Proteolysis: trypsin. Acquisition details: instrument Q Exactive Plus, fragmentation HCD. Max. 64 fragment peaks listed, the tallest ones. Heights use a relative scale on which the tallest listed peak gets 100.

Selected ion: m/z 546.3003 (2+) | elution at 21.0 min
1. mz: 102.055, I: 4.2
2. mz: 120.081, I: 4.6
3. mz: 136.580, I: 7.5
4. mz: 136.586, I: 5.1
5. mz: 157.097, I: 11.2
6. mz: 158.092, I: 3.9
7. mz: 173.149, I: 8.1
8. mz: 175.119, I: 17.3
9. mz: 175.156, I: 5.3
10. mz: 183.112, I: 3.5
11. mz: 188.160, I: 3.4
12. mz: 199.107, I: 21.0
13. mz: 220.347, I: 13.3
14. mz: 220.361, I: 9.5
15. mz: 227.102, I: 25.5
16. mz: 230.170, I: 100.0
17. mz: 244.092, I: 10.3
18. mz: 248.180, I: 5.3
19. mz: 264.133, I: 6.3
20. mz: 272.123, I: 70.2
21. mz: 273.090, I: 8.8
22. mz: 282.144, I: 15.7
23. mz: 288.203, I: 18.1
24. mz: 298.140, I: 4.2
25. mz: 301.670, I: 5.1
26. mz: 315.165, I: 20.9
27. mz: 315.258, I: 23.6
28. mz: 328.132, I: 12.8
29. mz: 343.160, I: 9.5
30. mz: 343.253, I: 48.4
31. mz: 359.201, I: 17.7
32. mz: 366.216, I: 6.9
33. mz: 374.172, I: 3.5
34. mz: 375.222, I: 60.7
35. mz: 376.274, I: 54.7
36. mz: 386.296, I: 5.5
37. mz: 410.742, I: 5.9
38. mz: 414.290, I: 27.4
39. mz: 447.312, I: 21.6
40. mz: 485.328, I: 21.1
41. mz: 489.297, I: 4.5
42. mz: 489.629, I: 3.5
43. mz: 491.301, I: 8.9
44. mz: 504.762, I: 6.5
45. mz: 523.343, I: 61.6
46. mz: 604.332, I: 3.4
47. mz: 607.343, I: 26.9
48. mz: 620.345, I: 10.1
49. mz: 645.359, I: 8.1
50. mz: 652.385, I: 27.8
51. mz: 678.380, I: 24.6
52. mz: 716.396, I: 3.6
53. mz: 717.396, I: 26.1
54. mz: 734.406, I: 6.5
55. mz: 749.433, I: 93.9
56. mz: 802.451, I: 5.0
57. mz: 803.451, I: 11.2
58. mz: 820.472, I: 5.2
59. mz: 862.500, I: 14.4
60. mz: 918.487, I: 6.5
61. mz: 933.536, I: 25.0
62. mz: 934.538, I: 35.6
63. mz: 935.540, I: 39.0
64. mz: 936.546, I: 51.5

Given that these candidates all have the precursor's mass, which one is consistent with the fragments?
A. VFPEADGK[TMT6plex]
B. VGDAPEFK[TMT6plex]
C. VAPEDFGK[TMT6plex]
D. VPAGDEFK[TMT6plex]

B, namely VGDAPEFK[TMT6plex]. Matches among the b and y ions: 1 for A, 10 for B, 1 for C and 3 for D.

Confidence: very strong, 99%
Fragment annotation: y1+ at 376.274; y2+ at 523.343; y3+ at 652.385; y4+ at 749.433; y4++ at 375.222; y5+ at 820.472; y5++ at 410.742; b2+ at 157.097; b3+ at 272.123; b4+ at 343.160; y4-H2O++ at 366.216; y5-NH3+ at 803.451; a4+ at 315.165; internal GDA at 244.092; internal APE at 298.140; internal PEF at 374.172; imm E at 102.055; imm F at 120.081; whole tag at 230.170